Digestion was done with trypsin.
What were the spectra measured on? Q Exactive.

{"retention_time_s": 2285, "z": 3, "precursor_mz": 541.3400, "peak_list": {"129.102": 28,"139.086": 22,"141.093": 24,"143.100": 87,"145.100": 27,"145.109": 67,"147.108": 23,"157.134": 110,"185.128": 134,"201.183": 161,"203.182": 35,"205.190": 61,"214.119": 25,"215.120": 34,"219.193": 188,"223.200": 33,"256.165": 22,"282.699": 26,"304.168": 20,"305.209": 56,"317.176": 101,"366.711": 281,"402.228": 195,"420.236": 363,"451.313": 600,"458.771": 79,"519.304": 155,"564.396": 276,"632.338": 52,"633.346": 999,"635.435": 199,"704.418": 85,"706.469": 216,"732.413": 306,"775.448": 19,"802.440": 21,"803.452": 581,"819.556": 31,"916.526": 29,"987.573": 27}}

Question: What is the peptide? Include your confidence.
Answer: {"[iTRAQ8plex]-DVNVAIAAIK[iTRAQ8plex]": 0.99}

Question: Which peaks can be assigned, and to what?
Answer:
  633.346 b3
  451.313 y1
  803.452 b5
  420.236 b1
  732.413 b4
  564.396 y2
  706.469 y4
  635.435 y3
  519.304 b2
  185.128 internal AI
  157.134 internal AI-CO
  704.418 a4
  305.209 intact tag
  819.556 y5
  916.526 b6
  987.573 b7
  282.699 y2²⁺
  214.119 internal VN
  256.165 internal AIA

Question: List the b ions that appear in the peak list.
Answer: b1, b2, b3, b4, b5, b6 and b7.

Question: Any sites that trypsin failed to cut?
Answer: Missed sites: 0.